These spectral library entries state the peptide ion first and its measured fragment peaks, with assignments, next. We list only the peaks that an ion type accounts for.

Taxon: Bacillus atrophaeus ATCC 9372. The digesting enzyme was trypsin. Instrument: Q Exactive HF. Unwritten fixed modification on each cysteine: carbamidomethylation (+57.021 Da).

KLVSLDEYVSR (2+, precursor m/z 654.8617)
101.107   12 <a1+>
136.075   9 <Imm-Y>
159.113   13 <internal-VS-CO>
175.119   17 <y1+>
187.108   13 <internal-VS>
214.192   4 <a2+>
224.175   13 <b2-H2O+>
225.159   10 <b2-NH3+>
242.186   14 <b2+>
262.151   5 <y2+>
313.258   7 <a3+>
323.244   11 <b3-H2O+>
341.255   18 <b3+>
524.279   9 <y4+>
645.854   5 <precursor-H2O++>
646.353   15 <precursor-NH3++>
768.356   27 <y6+>
881.430   25 <y7+>
950.442   6 <y8-H2O+>
968.465   96 <y8+>
1050.492   5 <y9-NH3+>
1067.533   100 <y9+>
1180.622   46 <y10+>
Probability: 99%

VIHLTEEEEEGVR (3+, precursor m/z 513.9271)
110.071   45 <Imm-H>
175.119   94 <y1+>
331.208   75 <y3+>
350.218   40 <b3+>
460.250   100 <y4+>
463.301   33 <b4+>
564.348   17 <b5+>
571.281   22 <y5-H2O+>
589.293   67 <y5+>
675.379   28 <b6-H2O+>
718.331   42 <y6+>
951.466   21 <b8+>
Probability: 99%

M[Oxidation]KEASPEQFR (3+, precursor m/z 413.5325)
101.071   26 <Imm-Q>
102.055   15 <Imm-E>
120.081   73 <Imm-F>
175.119   74 <y1+>
322.188   21 <y2+>
338.672   63 <y5++>
450.246   100 <y3+>
476.213   19 <b4+>
545.236   18 <b5-H2O+>
561.278   47 <y4-H2O+>
563.250   48 <b5+>
579.289   93 <y4+>
676.341   77 <y5+>
Probability: 99%

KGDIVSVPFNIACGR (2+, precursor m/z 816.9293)
175.119   4 <y1+>
186.123   3 <b2+>
229.117   3 <internal-DI>
232.139   1 <y2+>
283.139   4 <b3-H2O+>
284.124   1 <b3-NH3+>
286.139   3 <internal-GDI>
301.150   10 <b3+>
375.147   2 <y3-NH3+>
385.208   2 <internal-GDIV>
386.238   9 <a4+>
392.171   2 <y3+>
396.225   2 <b4-H2O+>
397.209   2 <b4-NH3+>
414.232   8 <b4+>
463.208   4 <y4+>
485.307   13 <a5+>
495.293   2 <b5-H2O+>
513.301   13 <b5+>
572.339   3 <a6+>
576.288   2 <y5+>
582.324   3 <b6-H2O+>
600.331   8 <b6+>
671.405   8 <a7+>
681.395   6 <b7-H2O+>
690.334   2 <y6+>
699.401   21 <b7+>
807.932   3 <precursor-H2O++>
808.422   4 <precursor-NH3++>
837.395   2 <y7+>
917.423   3 <y8-NH3+>
934.454   100 <y8+>
1033.521   13 <y9+>
1120.553   44 <y10+>
1219.623   20 <y11+>
1332.712   6 <y12+>
1447.720   3 <y13+>
1504.760   8 <y14+>
Probability: 99%